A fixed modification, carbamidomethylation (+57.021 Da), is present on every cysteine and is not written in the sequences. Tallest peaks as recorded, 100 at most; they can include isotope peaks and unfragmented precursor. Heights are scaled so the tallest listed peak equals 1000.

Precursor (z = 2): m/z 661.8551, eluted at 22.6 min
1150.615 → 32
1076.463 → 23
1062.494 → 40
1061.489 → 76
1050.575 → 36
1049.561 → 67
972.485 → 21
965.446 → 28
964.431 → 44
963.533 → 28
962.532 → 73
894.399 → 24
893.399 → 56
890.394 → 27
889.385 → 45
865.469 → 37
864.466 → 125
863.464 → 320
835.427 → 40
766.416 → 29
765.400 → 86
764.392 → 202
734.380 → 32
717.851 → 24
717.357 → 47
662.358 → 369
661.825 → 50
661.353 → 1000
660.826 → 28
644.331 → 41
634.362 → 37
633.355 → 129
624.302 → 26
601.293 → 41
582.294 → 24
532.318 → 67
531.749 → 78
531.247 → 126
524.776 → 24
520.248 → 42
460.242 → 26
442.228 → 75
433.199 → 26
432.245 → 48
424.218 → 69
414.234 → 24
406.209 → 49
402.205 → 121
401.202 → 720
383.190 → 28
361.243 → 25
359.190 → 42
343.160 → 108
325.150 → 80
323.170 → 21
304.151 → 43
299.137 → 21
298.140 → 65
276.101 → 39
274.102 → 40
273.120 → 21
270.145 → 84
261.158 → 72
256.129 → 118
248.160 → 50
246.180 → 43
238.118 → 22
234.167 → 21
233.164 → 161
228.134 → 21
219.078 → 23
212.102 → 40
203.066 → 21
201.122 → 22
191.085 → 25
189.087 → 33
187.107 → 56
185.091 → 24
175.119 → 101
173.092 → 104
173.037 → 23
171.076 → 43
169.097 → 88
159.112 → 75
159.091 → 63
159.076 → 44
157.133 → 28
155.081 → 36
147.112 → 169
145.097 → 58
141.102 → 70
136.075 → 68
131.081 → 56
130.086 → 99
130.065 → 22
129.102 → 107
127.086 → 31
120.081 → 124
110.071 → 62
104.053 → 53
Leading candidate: ATTSVVMTGNLTK - confident, 99%
Mass error: +3.4 ppm
Share of listed intensity explained: 29%
Bond coverage: 9 of 12
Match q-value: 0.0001
Observed mass: 1321.696 Da
Annotation: 104.05 is imm. M; 129.10 is y1-H2O; 130.09 is y1-NH3; 145.10 is a2; 147.11 is y1; 155.08 is b2-H2O; 173.09 is b2; 248.16 is y2; 256.13 is b3-H2O; 273.12 is internal TGN; 343.16 is b4-H2O; 361.24 is y3; 432.25 is a5; 442.23 is b5-H2O; 460.24 is b5; 633.36 is y6; 634.36 is y6 isotope; 764.39 is y7; 765.40 is y7 isotope; 863.46 is y8; 864.47 is y8 isotope; 865.47 is y8 2nd isotope; 962.53 is y9; 963.53 is y9 isotope; 1049.56 is y10; 1150.62 is y11

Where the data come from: The biological source of the sample is Arabidopsis thaliana. Recorded for this sample: material: anthers; time: flower stage 12-15; genotype: QQS overexpression (35S:QQS-Flag); extract: anti-FLAG immunoprecipitation. Protein digestion was performed with trypsin. Instrument: LTQ; fragmentation: HCD.